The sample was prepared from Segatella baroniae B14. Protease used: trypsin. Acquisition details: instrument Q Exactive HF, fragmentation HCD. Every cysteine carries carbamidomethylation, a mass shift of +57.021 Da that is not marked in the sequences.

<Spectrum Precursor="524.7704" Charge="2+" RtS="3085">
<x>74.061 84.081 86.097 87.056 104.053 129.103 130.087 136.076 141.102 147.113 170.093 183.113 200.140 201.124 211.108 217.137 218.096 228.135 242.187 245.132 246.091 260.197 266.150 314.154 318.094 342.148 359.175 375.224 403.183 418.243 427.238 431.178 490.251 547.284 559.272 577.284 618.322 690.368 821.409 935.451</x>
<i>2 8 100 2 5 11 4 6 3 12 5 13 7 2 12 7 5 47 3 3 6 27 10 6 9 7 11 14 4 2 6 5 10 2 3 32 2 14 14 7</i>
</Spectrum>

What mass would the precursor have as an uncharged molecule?
1047.526 Da = 2 × (m/z − 1.00728).

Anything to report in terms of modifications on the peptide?
Yes. Modification list: deamidation on N6.

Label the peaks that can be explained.
- 147.113: y1
- 260.197: y2
- 375.224: y3
- 490.251: y4
- 577.284: y5
- 690.368: y6
- 821.409: y7
- 935.451: y8
- 228.135: b2
- 359.175: b3
- 129.103: y1-H2O
- 130.087: y1-NH3
- 242.187: y2-H2O
- 559.272: y5-H2O
- 211.108: b2-NH3
- 342.148: b3-NH3
- 200.140: a2
- 183.113: int IS-H2O
- 201.124: int IS
- 217.137: int MI-CO
- 218.096: int NM-CO
- 245.132: int MI
- 246.091: int NM
- 318.094: int SN[Deamidated]D
- 431.178: int ISN[Deamidated]D
- 84.081: Imm-K-NH3
- 86.097: Imm-L/I
- 87.056: Imm-N
- 104.053: Imm-M

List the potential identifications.
INMISN[Deamidated]DLK [0.99]

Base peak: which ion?
What appears at m/z 86.097 is Imm-L/I, namely the immonium ion of leucine or isoleucine.

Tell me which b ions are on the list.
b2 and b3.